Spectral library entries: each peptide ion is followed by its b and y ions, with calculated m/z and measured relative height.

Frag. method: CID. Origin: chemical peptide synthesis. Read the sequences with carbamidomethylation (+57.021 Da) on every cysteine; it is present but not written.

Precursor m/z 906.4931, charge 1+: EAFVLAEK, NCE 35
276.155	3	y2
347.193	52	y3
348.155	24	b3
447.224	36	b4
460.277	80	y4
559.345	43	y5
560.308	52	b5
631.345	100	b6
706.413	56	y6
760.388	96	b7
777.451	36	y7

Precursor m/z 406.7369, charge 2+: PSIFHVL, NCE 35
132.102	4	y1
185.092	13	b2
231.170	14	y2
291.655	40	b5 2+
298.176	3	b3
314.694	2	y5 2+
341.190	100	b6 2+
368.229	9	y3
445.245	2	b4
515.298	12	y4
582.303	56	b5
628.382	27	y5
681.372	10	b6
715.414	22	y6

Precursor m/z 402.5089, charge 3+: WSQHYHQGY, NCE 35
182.081	22	y1
239.103	11	y2
270.122	4	b4 2+
274.119	3	b2
367.161	16	y3
402.177	1	b3
420.183	32	b6 2+
466.704	7	y7 2+
484.212	12	b7 2+
504.220	40	y4
510.220	100	y8 2+
512.723	52	b8 2+
539.236	5	b4
667.283	7	y5
804.342	2	y6

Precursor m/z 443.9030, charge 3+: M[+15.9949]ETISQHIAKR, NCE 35
175.119	5	y1
244.171	1	y4 2+
277.085	25	b2
303.214	1	y2
312.701	7	y5 2+
374.251	16	y3
376.730	4	y6 2+
378.133	7	b3
420.246	51	y7 2+
422.187	3	b7 2+
476.788	32	y8 2+
478.729	2	b8 2+
487.335	10	y4
491.217	1	b4
527.312	100	y9 2+
578.249	3	b5
591.833	25	y10 2+
624.394	3	y5
839.485	1	y7

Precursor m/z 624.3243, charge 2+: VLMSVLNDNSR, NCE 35
213.160	9	b2
262.151	4	y2
344.200	5	b3
376.194	6	y3
409.212	2	y7 2+
431.232	8	b4
491.221	16	y4
518.248	42	y9 2+
530.301	23	b5
574.790	4	y10 2+
605.264	58	y5
643.385	12	b6
718.348	100	y6
757.428	4	b7
817.416	16	y7
872.455	3	b8
904.448	32	y8
986.498	4	b9
1035.489	26	y9
1073.530	2	b10

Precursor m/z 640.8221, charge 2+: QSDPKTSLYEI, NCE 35
216.098	3	b2
261.145	9	y2
278.640	2	b5 2+
331.125	9	b3
424.208	12	y3
475.763	5	y8 2+
510.753	19	b9 2+
537.292	3	y4
556.273	3	b5
575.275	100	b10 2+
576.793	11	y10 2+
624.324	16	y5
744.352	3	b7
857.436	9	b8
950.519	23	y8
1020.500	23	b9
1065.546	5	y9
1149.542	6	b10

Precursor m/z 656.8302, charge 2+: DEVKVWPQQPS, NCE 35
203.103	9	y2
245.077	3	b2
331.161	3	y3
344.145	5	b3
459.220	1	y4
472.240	6	b4
491.753	1	b8 2+
534.795	8	y9 2+
556.273	98	y5
571.309	25	b5
599.317	3	y10 2+
604.309	22	b10 2+
742.352	29	y6
757.388	100	b6
841.420	7	y7
854.441	3	b7
969.515	4	y8
982.499	7	b8
1068.584	2	y9
1110.558	40	b9